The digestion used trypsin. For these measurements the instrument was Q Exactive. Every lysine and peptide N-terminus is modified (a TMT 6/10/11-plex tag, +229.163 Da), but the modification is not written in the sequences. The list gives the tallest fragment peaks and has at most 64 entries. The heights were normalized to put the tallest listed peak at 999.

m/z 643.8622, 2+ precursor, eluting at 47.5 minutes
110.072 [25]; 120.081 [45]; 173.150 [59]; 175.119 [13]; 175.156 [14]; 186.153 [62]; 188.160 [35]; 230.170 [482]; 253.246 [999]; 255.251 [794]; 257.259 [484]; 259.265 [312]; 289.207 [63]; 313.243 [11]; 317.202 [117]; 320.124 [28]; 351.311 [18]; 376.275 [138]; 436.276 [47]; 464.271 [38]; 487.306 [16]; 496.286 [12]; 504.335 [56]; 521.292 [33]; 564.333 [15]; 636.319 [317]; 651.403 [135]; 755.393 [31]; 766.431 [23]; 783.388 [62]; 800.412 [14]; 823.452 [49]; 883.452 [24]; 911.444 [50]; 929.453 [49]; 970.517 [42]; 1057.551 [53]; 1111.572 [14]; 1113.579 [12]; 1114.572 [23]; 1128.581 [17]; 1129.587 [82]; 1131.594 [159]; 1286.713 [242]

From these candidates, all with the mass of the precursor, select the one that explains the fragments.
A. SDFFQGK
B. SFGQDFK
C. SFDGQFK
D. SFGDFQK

D, namely SFGDFQK. Matched ions (b and y): 4 for A, 8 for B, 8 for C and 12 for D.

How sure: near certain, 99%
Fragment annotation:
120.081  immonium F
230.170  cleaved tag
289.207  a1
317.202  b1
320.124  int(FGD)
376.275  y1
436.276  a2
464.271  b2
487.306  y2-NH3
504.335  y2
521.292  b3
636.319  b4
651.403  y3
755.393  a5
766.431  y4
783.388  b5
823.452  y5
883.452  a6
911.444  b6
970.517  y6
1286.713  prec